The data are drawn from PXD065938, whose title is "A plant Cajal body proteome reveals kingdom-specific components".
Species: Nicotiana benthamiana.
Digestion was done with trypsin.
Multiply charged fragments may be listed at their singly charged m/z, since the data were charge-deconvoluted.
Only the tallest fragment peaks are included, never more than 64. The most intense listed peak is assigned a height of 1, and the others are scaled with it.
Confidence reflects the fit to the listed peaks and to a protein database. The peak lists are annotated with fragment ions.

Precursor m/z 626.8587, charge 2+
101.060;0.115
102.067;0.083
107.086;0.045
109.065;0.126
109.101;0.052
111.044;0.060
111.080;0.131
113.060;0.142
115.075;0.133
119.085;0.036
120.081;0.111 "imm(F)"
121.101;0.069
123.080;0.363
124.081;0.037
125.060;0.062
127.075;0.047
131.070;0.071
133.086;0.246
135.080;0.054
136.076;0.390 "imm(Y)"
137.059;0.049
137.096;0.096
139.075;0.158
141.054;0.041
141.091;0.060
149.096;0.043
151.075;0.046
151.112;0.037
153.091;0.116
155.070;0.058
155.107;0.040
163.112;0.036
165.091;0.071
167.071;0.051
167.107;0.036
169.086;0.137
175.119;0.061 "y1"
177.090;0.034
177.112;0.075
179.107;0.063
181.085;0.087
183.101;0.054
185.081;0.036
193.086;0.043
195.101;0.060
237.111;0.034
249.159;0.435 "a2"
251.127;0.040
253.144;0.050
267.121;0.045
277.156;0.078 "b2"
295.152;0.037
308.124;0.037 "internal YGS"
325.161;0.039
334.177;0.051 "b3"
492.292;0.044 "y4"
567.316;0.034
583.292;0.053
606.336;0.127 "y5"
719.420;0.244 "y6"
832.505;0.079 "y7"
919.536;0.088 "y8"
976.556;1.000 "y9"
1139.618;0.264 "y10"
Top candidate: IYGSLLNAFVR (confidence 99%)
Modified residues: none; Calculated mass: 1251.6976 Da; Precursor mass error: +4.2 ppm; Bonds covered: 8 of 10; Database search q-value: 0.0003; Order not shown by the fragments: A8-V10